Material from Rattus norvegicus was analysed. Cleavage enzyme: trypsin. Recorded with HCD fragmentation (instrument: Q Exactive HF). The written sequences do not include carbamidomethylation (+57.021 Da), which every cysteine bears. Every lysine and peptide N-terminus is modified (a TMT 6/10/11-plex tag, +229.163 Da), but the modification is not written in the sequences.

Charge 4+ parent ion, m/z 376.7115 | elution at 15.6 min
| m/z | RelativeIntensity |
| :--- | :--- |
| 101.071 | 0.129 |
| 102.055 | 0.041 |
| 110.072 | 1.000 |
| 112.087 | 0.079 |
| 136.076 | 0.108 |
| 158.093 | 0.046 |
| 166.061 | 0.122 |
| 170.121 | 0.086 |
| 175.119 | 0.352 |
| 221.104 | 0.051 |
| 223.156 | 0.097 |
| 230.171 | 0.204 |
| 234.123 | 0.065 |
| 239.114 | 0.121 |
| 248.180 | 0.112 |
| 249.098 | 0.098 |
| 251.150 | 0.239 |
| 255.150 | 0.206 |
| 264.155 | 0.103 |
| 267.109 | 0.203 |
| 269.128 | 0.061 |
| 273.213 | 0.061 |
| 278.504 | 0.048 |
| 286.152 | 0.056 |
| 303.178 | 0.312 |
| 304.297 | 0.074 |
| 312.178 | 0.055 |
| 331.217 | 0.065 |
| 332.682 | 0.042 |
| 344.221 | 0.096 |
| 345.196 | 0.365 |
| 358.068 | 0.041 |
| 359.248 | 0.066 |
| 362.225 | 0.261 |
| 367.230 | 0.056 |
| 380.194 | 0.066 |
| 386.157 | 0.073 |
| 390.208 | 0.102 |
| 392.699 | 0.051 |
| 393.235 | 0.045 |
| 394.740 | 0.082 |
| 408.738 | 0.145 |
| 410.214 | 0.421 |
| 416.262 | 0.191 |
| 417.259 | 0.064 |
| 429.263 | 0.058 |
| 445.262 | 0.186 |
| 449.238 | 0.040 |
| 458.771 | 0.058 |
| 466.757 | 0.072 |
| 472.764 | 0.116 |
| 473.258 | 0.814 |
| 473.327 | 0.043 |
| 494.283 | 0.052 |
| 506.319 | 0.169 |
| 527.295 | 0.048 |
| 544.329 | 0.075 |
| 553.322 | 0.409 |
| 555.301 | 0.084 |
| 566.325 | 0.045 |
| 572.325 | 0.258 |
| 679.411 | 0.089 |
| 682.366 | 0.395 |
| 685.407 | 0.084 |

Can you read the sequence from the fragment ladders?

The precursor at m/z 376.7115 with charge 4+ has a neutral mass of 1502.817 Da.

y ladder as read from the C-terminus, with water plus a proton (19.018) as the base:
y1 175.119: +156.101 = R
y2 303.178: +128.059 = Q
y3 416.262: +113.084 = L/I
y4 553.322: +137.060 = H
y5 682.366: +129.044 = E
Step from the final y ion to the whole peptide (MH+): 821.46 = a gap, left open

b-ion ladder, read starting at the N-terminus, from a single proton (1.007):
b1 345.196: +344.189 = D with the terminal +229.16
b2 473.258: +128.062 = Q
b3 572.325: +99.067 = V
b4 685.407: +113.082 = L/I

From b 685.407, y 682.366 and the neutral mass: 137.06 = H

Calculated mass 1502.816 Da; matched peptide DQVLHEHIQR. The ladders do not distinguish L from I.

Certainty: 99%
Matched peaks:
m/z 175.12: y1
m/z 303.18: y2
m/z 416.26: y3
m/z 553.32: y4
m/z 682.37: y5
m/z 410.21: y6(2+)
m/z 466.76: y7(2+)
m/z 345.20: b1
m/z 473.26: b2
m/z 572.33: b3
m/z 685.41: b4
m/z 158.09: y1-17
m/z 286.15: y2-17
m/z 332.68: y5-18(2+)
m/z 555.30: b3-17
m/z 445.26: a2
m/z 544.33: a3
m/z 223.16: internal LH-28
m/z 239.11: internal HE-28
m/z 249.10: internal HE-18
m/z 251.15: internal LH
m/z 267.11: internal HE
m/z 380.19: internal LHE
m/z 101.07: immonium Q
m/z 102.06: immonium E
m/z 110.07: immonium H
m/z 112.09: immonium R-17
m/z 230.17: intact tag